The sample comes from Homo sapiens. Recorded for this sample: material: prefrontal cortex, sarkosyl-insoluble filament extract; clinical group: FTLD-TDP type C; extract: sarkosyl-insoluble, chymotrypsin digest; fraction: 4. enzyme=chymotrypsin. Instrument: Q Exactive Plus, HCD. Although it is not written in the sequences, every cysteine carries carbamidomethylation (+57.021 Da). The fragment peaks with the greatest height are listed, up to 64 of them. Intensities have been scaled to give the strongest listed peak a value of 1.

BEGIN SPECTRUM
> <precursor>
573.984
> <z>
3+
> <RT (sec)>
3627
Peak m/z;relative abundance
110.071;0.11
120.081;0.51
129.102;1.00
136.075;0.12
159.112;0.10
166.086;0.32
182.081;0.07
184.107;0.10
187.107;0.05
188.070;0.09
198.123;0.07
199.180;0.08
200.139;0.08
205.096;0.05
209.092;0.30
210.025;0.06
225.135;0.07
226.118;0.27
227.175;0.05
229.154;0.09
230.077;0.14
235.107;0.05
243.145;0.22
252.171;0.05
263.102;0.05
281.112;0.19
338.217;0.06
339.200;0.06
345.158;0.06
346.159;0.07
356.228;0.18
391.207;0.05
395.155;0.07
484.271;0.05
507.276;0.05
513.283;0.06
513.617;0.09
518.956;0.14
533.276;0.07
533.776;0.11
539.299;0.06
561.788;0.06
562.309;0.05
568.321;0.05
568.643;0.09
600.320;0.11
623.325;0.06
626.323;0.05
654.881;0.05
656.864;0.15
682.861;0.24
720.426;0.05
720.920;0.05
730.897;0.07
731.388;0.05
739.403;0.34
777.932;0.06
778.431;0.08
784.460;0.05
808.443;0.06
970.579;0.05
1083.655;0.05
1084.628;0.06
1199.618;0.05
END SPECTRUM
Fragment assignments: 120.08 F immonium | 166.09 y1 | 225.14 b2-H2O | 226.12 b2-NH3 | 243.15 b2 | 263.10 y2-H2O | 281.11 y2 | 338.22 b3-H2O | 339.20 b3-NH3 | 356.23 b3 | 395.16 y3 | 626.32 y11^2+ | 654.88 b12-NH3^2+ | 682.86 y12^2+ | 730.90 y13-NH3^2+ | 739.40 y13^2+ | 777.93 b14^2+ | 778.43 b14^2+ 13C
Putative IDs:
1. NKILEGRSKISVNDF: 99%
Modified residues: none
Molecular formula: C75H126N22O24
Explained intensity: 39%
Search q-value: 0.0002
Protein match: Dihydrolipoyllysine-residue acetyltransferase component of pyruvate dehydrogenase complex, mitochondrial (DLAT, P10515)
Position in protein: 465-479
Organism: Homo sapiens